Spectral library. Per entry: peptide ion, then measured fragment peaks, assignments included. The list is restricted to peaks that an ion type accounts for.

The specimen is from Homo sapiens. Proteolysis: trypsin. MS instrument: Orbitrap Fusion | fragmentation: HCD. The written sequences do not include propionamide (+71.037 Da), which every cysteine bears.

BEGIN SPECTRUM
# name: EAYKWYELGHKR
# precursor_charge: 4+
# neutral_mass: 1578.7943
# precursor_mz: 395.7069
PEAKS
110.072 20 [Imm-H]
136.076 100 [Imm-Y]
159.092 29 [Imm-W]
167.093 5 [int GH-CO]
175.120 27 [y(1)]
183.077 7 [b(2)-H2O]
195.090 5 [int GH]
286.187 5 [y(2)-NH3]
292.166 10 [int YK]
303.215 13 [y(2)]
305.693 7 [y(5)(2+)]
361.212 7 [y(6)-H2O(2+)]
440.275 6 [y(3)]
497.297 18 [y(4)]
610.383 19 [y(5)]
660.314 6 [b(5)-H2O]
739.420 9 [y(6)]
902.485 9 [y(7)]
END SPECTRUM
Confidence: 99%

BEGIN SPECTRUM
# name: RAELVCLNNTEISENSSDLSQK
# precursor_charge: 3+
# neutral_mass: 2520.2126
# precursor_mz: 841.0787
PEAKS
189.088 5 [int SE-CO]
198.088 8 [int NT-H2O]
216.098 14 [int NT]
217.082 6 [int SE]
228.134 25 [int LN]
229.095 6 [int NN]
231.098 9 [int TE]
257.162 5 [y(2)-H2O]
258.146 9 [y(2)-NH3]
275.171 6 [y(2)]
288.139 6 [int CL]
357.192 12 [b(3)]
362.205 42 [y(3)]
402.180 6 [int CLN]
470.273 19 [b(4)]
475.289 26 [y(4)]
541.347 18 [a(5)]
542.787 5 [b(9)(2+)]
569.342 100 [b(5)]
584.303 21 [b(10)-H2O(2+)]
590.320 13 [y(5)]
593.305 11 [b(10)(2+)]
648.829 9 [b(11)-H2O(2+)]
649.319 13 [b(11)-NH3(2+)]
677.347 19 [y(6)]
715.396 5 [a(6)]
743.391 40 [b(6)]
764.380 23 [y(7)]
828.482 14 [a(7)]
856.474 41 [b(7)]
861.399 9 [y(8)-NH3]
878.425 39 [y(8)]
942.522 5 [a(8)]
970.517 38 [b(8)]
989.456 8 [y(9)-H2O]
1007.467 21 [y(9)]
1076.488 10 [y(10)-H2O]
1077.466 13 [y(10)-NH3]
1084.563 20 [b(9)]
1094.500 83 [y(10)]
1167.599 5 [b(10)-H2O]
1185.615 9 [b(10)]
1189.578 5 [y(11)-H2O]
1190.556 9 [y(11)-NH3]
1207.584 36 [y(11)]
1297.625 10 [b(11)-NH3]
1314.650 45 [b(11)]
1336.634 18 [y(12)]
1427.733 7 [b(12)]
1437.670 7 [y(13)]
END SPECTRUM
Confidence: 99%